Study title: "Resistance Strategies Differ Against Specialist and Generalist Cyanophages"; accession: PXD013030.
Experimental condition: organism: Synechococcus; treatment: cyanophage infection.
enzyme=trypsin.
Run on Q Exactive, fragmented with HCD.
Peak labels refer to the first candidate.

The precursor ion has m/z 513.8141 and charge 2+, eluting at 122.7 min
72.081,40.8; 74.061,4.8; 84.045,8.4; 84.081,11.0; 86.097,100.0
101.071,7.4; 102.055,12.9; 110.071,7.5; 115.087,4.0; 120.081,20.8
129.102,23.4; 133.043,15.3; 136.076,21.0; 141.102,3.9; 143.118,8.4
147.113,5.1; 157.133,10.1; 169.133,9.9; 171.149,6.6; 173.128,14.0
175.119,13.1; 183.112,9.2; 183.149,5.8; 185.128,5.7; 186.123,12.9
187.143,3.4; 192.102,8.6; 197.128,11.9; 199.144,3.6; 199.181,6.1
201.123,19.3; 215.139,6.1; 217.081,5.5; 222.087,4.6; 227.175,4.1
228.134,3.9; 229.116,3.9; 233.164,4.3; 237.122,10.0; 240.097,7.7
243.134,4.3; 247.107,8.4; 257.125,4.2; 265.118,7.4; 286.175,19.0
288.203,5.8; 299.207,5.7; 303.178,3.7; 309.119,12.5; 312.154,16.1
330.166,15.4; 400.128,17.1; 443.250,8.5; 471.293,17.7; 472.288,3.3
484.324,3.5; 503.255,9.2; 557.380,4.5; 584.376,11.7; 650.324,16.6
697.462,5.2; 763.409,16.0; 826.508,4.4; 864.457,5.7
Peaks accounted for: 286.175 -> y3, 471.293 -> y5, 584.376 -> y6, 697.462 -> y7, 826.508 -> y8, 201.123 -> b2, 330.166 -> b3, 443.250 -> b4, 183.112 -> b2-H2O, 312.154 -> b3-H2O, 173.128 -> a2, 299.207 -> int(LGK), 72.081 -> imm V, 84.045 -> imm E-H2O, 84.081 -> imm K-NH3, 86.097 -> imm L/I, 102.055 -> imm E
Likeliest peptide: LSELLGKPVA, high, 99%
Calculated monoisotopic mass: 1025.6121 Da
Error: +1.5 ppm
Matched intensity: 45%
Measured neutral mass: 1025.614 Da
Specificity: one end was not made by the enzyme
Order taken from the database: L1-S2, G6-K7, P8-A10